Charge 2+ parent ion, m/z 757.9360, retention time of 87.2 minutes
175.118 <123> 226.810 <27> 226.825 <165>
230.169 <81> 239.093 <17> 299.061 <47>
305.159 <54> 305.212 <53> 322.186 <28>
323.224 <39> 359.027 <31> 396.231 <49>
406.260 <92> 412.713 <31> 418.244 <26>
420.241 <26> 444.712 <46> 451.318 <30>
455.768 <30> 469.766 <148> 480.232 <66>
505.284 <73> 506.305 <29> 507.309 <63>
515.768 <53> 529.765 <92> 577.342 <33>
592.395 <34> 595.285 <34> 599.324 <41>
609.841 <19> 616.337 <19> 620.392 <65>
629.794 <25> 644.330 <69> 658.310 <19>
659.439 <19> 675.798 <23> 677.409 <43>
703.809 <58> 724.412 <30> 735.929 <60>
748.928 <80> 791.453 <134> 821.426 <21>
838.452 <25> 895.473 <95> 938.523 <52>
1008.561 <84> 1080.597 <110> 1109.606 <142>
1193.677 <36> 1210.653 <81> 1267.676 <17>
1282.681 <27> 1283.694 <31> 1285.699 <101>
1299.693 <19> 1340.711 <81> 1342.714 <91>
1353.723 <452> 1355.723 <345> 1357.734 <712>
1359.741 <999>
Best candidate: [+304.2071]-TTIGNFAALFR
Certainty: 99%
Elemental formula: C64[13C]7H112N16[15N]2O18; Calculated mass: 1513.8578 Da; Share of listed intensity explained: 25%; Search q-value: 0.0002; Residues whose order the peaks leave open: none
Fragment assignments:
1109.606 → y10
791.453 → b5
175.118 → y1
1080.597 → b8
895.473 → y8
406.260 → b1
1008.561 → y9
748.928 → p-18(2+)
620.392 → b3
507.309 → b2
305.159 → y2-17
305.212 → whole tag
938.523 → b6
677.409 → b4
1193.677 → b9
592.395 → a3
577.342 → y5
724.412 → y6
506.305 → y4
322.186 → y2
418.244 → y3-17
838.452 → y7
821.426 → y7-17

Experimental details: The proteins had been digested by trypsin. Mass spectrometer used: Orbitrap Fusion Lumos.